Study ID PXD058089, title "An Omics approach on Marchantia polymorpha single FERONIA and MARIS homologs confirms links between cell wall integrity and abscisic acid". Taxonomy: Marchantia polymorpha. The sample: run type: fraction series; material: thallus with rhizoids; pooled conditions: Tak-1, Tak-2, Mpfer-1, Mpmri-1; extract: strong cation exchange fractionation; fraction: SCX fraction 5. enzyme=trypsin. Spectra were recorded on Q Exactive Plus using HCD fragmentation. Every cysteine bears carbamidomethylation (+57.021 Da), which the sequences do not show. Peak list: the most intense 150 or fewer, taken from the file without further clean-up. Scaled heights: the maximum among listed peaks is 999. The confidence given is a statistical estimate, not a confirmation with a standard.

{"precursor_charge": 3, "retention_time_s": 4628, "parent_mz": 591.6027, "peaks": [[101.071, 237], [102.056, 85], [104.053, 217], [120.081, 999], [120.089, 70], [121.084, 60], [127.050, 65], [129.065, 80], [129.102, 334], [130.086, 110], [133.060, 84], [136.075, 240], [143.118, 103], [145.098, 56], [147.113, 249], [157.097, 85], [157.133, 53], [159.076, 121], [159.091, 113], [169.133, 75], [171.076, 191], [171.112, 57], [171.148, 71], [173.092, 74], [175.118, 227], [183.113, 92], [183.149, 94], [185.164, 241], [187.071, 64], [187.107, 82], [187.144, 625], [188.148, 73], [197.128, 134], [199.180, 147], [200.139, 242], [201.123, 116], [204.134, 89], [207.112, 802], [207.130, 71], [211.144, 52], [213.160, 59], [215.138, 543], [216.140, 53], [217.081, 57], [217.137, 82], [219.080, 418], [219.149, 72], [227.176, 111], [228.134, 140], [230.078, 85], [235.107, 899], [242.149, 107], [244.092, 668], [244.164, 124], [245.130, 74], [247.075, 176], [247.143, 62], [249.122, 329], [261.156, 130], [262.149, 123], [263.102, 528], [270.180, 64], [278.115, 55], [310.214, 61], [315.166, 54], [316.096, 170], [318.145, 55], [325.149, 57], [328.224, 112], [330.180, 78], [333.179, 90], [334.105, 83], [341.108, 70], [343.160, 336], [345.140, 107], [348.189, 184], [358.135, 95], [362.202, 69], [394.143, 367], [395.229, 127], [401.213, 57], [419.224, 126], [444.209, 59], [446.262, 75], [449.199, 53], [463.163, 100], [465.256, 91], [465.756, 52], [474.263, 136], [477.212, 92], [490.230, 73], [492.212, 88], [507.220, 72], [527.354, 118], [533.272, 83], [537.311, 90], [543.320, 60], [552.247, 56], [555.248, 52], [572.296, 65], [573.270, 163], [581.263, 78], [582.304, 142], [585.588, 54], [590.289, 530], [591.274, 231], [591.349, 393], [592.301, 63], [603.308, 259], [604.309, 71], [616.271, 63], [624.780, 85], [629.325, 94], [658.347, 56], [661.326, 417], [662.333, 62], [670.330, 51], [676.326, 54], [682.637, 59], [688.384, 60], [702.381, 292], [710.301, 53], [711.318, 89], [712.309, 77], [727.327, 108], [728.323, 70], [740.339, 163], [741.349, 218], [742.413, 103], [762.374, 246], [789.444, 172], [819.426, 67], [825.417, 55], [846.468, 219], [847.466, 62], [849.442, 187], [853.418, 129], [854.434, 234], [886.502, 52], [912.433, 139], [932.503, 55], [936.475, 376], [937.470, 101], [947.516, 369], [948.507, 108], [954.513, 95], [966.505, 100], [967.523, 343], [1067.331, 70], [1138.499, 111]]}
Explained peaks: 120.081 [immonium F], 235.107 [a2], 263.102 [b2], 661.326 [y8], 394.143 [b3], 129.102 [y1-H2O], 147.113 [y1], 762.374 [y9], 101.071 [immonium Q], 104.053 [immonium M], 261.156 [y3], 419.224 [y5], 130.086 [y1-NH3], 358.135 [int(QGGD)], 204.134 [y2], 624.780 [y14-H2O++], 230.078 [int(GGD)], 533.272 [y6], 187.107 [y2-NH3], 173.092 [y4-NH3++], 362.202 [y4], 662.333 [y8 M+1], 121.084 [immonium F M+1], 401.213 [y5-H2O]
Putative peptide: DFMIQGGDFTAGNGTGGK (prob. 99%)
PTMs: none | Elemental formula: C75H113N21O27S | Calculated mass: 1771.7835 Da | Intensity explained: 25% | Measured neutral mass: 1771.786 Da